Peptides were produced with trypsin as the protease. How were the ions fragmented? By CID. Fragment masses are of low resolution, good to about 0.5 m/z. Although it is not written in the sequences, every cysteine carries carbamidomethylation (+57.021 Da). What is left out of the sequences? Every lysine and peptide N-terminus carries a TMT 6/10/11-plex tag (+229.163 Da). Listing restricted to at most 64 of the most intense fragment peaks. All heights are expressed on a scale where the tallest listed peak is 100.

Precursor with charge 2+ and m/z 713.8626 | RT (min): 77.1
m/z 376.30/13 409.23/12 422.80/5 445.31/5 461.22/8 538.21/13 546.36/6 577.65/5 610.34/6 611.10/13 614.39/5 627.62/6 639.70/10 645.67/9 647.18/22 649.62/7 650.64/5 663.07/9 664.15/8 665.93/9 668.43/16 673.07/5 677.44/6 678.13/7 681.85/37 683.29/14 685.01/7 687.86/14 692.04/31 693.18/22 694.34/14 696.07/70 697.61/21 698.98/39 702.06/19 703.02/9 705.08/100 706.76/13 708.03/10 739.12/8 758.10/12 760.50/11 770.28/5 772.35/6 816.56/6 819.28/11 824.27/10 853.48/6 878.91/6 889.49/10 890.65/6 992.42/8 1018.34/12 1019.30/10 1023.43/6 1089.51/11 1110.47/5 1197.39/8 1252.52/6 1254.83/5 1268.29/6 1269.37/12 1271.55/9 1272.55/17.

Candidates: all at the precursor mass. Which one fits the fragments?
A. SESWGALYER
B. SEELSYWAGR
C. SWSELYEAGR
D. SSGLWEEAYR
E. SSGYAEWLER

Candidate D.

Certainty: secure
Marked peaks: 376.30 = a2, 409.23 = y3, 461.22 = b3, 538.21 = y4, 546.36 = a4, 705.08 = precursor-H2O^2, 760.50 = b5, 853.48 = y6, 889.49 = b6, 890.65 = b6 13C, 1018.34 = b7, 1019.30 = b7 13C, 1023.43 = y8, 1089.51 = b8, 1110.47 = y9, 1252.52 = b9